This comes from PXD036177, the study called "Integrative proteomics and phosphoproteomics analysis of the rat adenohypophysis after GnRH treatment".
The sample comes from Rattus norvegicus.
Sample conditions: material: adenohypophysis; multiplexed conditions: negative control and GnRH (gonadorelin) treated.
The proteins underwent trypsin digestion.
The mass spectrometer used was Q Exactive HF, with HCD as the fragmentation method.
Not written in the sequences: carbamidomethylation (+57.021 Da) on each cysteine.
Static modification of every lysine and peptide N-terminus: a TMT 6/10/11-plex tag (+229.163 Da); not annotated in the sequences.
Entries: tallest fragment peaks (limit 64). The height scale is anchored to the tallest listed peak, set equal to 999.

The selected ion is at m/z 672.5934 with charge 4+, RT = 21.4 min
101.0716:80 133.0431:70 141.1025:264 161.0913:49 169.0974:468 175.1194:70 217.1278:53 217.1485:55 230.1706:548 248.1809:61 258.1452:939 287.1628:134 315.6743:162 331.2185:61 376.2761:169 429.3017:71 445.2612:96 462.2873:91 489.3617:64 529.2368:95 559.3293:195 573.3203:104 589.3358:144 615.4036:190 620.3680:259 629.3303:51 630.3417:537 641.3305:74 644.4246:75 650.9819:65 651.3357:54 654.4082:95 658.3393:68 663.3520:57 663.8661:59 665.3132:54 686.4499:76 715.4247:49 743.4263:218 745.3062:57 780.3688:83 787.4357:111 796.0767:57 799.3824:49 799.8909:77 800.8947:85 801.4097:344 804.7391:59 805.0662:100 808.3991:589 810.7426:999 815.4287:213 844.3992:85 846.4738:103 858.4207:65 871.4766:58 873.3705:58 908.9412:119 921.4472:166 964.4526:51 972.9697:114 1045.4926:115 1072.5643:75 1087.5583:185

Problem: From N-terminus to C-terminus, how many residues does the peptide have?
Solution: A total of 20 residues.

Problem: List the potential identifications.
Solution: {"TNQGLQTDQREDPECAKPAA": 0.99}

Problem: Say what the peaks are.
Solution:
imm. Q 101.0716
imm. C(cam) 133.0431
internal PA-CO 141.1025
y2 161.0913
internal PA 169.0974
tag ion 230.1706
y3 258.1452
b1 331.2185
internal AK 429.3017
b2 445.2612
internal DQRE 529.2368
b3 573.3203
internal CAK 589.3358
y4 615.4036
b4 630.3417
b5 743.4263
b12-NH3++ 799.8909
y12++ 800.8947
b12++ 808.3991
b17+++ 810.7426
internal PECAK 815.4287
y6 846.4738
y13++ 858.4207
b6 871.4766
y14++ 908.9412
b14++ 921.4472
y15-NH3++ 964.4526
y15++ 972.9697
y8 1072.5643
b8 1087.5583

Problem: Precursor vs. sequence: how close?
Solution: The calculated m/z equals 672.5919; accordingly, the error equals +2.2 ppm.

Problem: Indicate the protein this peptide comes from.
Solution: Complement C3 (C3, P01026), residues 647 to 666.

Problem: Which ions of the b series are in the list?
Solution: b1, b2, b3, b4, b5, b6, b8, b12, b14 and b17.